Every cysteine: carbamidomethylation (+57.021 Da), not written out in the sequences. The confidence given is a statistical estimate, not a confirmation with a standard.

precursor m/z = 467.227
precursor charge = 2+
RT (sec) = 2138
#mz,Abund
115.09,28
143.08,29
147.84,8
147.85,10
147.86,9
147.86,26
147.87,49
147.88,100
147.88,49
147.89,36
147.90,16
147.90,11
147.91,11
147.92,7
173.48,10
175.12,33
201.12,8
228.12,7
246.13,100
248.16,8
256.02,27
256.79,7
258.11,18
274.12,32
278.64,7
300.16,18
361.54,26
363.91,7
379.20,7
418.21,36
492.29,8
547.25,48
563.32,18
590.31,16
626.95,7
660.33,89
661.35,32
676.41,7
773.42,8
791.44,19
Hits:
  CLLEGADR	99%
Elemental formula: C37H64N12O14S
Calculated monoisotopic mass: 932.4386 Da
Intensity explained: 38%
Backbone bonds with an ion: 5 of 7
Protein match: sulfate adenylyltransferase (sat, Q72CI8)
Residues: 16-23
Taxon: Nitratidesulfovibrio vulgaris
Measured neutral mass: 932.439 Da
Stretches of unproven order: G5-D7
Ion assignments:
175.12 → y1
246.13 → a2
258.11 → int. EGA
274.12 → b2
300.16 → int. LEG
418.21 → y4
547.25 → y5
660.33 → y6
773.42 → y7

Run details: Organism of origin: Nitratidesulfovibrio vulgaris str. Hildenborough. Conditions of this sample: strain: Hildenborough DSM 644; material: whole cell pellet; treatment: no sulfamethoxazole; dose: 0 µM; medium: hydrogen, acetate, sulfate; time: day 31, late stationary phase; extract: tryptic digest of crude extract. The proteins had been digested by trypsin. The measurements used Orbitrap Fusion as the mass spectrometer and HCD for fragmentation.